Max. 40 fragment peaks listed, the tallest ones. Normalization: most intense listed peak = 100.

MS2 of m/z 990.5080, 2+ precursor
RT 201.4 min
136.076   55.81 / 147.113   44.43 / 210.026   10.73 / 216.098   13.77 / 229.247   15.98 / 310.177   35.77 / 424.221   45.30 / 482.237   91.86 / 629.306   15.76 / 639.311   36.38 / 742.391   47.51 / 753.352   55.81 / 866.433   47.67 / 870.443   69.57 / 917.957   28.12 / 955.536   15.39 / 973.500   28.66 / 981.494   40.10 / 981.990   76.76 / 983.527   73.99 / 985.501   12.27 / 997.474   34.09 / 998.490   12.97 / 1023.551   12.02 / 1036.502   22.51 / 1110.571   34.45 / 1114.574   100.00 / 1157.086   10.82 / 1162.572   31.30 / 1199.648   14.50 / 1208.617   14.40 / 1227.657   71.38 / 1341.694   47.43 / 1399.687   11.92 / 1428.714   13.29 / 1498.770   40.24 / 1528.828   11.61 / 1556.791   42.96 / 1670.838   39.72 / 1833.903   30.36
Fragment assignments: 136.076 is immonium Y | 147.113 is y1 | 216.098 is int SQ | 310.177 is y2 | 424.221 is y3 | 482.237 is b4 | 629.306 is b5 | 639.311 is y5 | 742.391 is b6 | 753.352 is y6 | 866.433 is y7 | 870.443 is b7 | 955.536 is a8 | 981.494 is precursor-H2O++ | 981.990 is precursor-NH3++ | 983.527 is b8 | 997.474 is y8 | 1110.571 is y9 | 1114.574 is b9 | 1227.657 is b10 | 1341.694 is b11 | 1428.714 is b12 | 1498.770 is y12 | 1556.791 is b13 | 1670.838 is b14 | 1833.903 is b15
Proposed sequence: (-17.03)-QRVDFLQLMINSQNYK 99%
Modified residues: cyclisation to pyroglutamate on the N-terminus; Monoisotopic mass: 1978.9935 Da; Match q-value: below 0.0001; Measured neutral mass: 1979.001 Da; Order not shown by the fragments: Q1-D4

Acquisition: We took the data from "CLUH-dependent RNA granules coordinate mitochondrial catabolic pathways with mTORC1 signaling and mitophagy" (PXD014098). The origin of the sample is Mus musculus. Conditions of this sample: material: primary hepatocytes; genotype: liver-specific Cluh knockout. Enzyme used for proteolysis: trypsin. The peptide ions were fragmented by HCD; the mass spectrometer was Q Exactive.